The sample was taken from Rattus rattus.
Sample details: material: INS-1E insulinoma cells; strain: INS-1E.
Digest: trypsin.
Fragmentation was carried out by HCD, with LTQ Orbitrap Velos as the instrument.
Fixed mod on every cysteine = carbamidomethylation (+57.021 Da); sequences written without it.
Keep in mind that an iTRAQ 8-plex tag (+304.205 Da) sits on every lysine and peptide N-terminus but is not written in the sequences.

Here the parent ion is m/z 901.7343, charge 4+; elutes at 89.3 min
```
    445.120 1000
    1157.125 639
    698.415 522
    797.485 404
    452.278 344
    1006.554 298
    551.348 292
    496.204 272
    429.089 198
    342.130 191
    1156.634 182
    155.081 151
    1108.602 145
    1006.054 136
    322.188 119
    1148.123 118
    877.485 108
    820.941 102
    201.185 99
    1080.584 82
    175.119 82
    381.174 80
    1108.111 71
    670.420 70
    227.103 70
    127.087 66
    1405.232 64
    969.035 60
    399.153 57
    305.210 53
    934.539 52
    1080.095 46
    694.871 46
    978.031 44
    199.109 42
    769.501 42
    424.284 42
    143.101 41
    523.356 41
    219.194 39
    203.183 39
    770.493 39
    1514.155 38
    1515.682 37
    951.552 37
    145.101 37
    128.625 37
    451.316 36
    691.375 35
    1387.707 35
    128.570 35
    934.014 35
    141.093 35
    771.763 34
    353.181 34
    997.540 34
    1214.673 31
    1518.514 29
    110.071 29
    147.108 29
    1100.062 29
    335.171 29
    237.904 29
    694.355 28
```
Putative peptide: FVFVPGPEDPGFGSILPRPPLAESITQEFR, 90%
PTMs: only the fixed ones | Calculated mass: 3602.9080 Da | Mass error: +0.0 ppm | Explained intensity: 55% | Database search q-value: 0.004 | Source protein: DNA polymerase epsilon subunit (Pole2, D4ABZ5) | Protein positions: 361-390 | Order not fixed by the main ion series: P5-G6, P7-D9, G11-F12, G13-S14, P17-R18, P19-E28
Annotation: 175.119 y1; 322.188 y2; 1387.707 y12; 694.355 y12^2+; 820.941 y14^2+; 877.485 y15^2+; 934.014 y16^2+; 1006.054 y18^2+; 1108.111 y20^2+; 1156.634 y21^2+; 452.278 b1; 551.348 b2; 698.415 b3; 797.485 b4; 951.552 b6; 969.035 y17-NH3^2+; 997.540 y18-NH3^2+; 1148.123 y21-NH3^2+; 424.284 a1; 523.356 a2; 670.420 a3; 769.501 a4; 342.130 internal-PED; 381.174 internal-PGPE; 399.153 internal-GPED; 496.204 internal-PGPED; 305.210 tag ion; 770.493 a4 isotope; 1006.554 y18^2+ isotope; 1108.602 y20^2+ isotope